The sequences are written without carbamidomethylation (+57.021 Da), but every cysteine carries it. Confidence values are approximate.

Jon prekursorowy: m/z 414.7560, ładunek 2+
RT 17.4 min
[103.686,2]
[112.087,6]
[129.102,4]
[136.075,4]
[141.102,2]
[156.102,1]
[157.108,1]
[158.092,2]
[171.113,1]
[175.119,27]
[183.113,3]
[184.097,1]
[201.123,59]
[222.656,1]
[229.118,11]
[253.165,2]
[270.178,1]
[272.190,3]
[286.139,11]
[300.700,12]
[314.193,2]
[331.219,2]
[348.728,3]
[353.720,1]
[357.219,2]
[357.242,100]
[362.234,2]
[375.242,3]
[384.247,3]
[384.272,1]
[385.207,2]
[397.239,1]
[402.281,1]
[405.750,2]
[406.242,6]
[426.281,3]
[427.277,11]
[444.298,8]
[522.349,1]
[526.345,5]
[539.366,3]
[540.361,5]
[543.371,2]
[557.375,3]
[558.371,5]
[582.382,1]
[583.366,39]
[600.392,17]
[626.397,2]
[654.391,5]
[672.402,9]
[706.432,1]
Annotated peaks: y1+ 175.119; y2+ 331.219; y3+ 444.298; y4+ 543.371; y4++ 272.190; y5+ 600.392; y5++ 300.700; y6++ 357.242; b2+ 229.118; b3+ 286.139; b4+ 385.207; b6+ 654.391; y1-H2O+ 157.108; y1-NH3+ 158.092; y2-NH3+ 314.193; y3-NH3+ 427.277; y4-NH3+ 526.345; y5-NH3+ 583.366; y6-NH3++ 348.728; a2+ 201.123; a6+ 626.397; precursor-H2O++ 405.750; precursor-NH3++ 406.242; LG internal 171.113; LGV internal 270.178; GVIR internal 426.281; imm. R-NH3 112.087
First choice: DLGVIRR
Estimated confidence: 99%
Elemental formula: C35H65N13O10; Cleavages seen: 6 of 6; Observed mass: 827.497 Da; Order not shown by the fragments: none

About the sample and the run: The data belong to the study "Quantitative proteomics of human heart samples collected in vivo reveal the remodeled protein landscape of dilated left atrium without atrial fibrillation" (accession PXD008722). Sample: Homo sapiens. Experimental condition: material: right atrium biopsy; clinical group: mitral valve regurgitation; fraction: 8. The digestion used trypsin. Run on Q Exactive, fragmented with HCD.